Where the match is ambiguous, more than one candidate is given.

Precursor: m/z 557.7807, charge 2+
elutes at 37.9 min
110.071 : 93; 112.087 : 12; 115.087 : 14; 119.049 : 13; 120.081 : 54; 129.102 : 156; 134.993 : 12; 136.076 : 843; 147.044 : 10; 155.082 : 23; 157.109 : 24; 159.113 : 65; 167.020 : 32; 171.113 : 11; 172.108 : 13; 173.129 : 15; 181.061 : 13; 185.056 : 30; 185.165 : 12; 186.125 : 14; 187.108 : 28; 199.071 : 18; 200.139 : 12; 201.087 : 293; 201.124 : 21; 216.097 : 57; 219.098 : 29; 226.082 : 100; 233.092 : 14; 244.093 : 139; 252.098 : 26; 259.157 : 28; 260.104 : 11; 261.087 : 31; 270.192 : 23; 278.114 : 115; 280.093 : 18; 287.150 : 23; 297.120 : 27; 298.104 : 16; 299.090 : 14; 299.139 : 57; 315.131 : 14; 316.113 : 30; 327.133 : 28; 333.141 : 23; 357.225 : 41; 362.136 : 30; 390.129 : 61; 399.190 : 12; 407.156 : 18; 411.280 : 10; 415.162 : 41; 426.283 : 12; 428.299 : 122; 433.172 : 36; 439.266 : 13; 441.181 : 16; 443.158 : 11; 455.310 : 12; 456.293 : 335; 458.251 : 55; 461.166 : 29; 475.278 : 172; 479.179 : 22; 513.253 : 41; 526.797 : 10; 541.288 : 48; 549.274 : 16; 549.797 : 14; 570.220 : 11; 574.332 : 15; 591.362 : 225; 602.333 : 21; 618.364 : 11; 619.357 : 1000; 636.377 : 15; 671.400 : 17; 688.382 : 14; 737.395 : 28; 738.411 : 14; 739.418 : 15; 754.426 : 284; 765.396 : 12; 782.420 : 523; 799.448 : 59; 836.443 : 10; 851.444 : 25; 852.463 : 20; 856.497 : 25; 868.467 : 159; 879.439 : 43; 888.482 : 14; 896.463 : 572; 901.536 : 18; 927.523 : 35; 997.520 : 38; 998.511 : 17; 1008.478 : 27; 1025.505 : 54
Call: RISVYYNEA
Confidence: secure, 99%
Modified residues: none
Formula: C50H75N13O16
Theoretical neutral mass: 1113.5455 Da
Share of listed intensity explained: 76%
Backbone bonds with an ion: 7 of 8
Precursor neutral mass: 1113.547 Da
Stretches of unproven order: R1-I2
Fragment ions: 112.087: imm R-NH3, 136.076: imm Y, 159.113: int. SV-CO, 173.129: int. IS-CO, 187.108: int. SV, 201.087: y2-H2O+, 201.124: int. IS, 216.097: int. NE-CO, 219.098: y2+, 226.082: int. NE-H2O, 244.093: int. NE, 270.192: b2+, 278.114: int. YN, 299.139: int. YY-CO, 315.131: y3-H2O+, 316.113: y3-NH3+, 327.133: int. YY, 333.141: y3+, 357.225: b3+, 407.156: int. YNE, 428.299: a4+, 439.266: b4-NH3+, 456.293: b4+, 479.179: y4-NH3+, 513.253: b8++, 570.220: int. YYNE, 591.362: a5+, 602.333: b5-NH3+, 619.357: b5+, 754.426: a6+, 765.396: b6-NH3+, 782.420: b6+, 868.467: a7+, 879.439: b7-NH3+, 896.463: b7+, 1008.478: b8-NH3+, 1025.505: b8+

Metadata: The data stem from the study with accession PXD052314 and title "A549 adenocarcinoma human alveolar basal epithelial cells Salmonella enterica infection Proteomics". Organisms in this study: Escherichia coli and Homo sapiens. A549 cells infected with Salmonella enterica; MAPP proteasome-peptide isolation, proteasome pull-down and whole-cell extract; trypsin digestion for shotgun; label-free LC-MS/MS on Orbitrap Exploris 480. Sample details: strain: A549; material: cells. Enzyme field: none; sample not digested. The peptide ions were fragmented by HCD; the mass spectrometer was Orbitrap Exploris 480.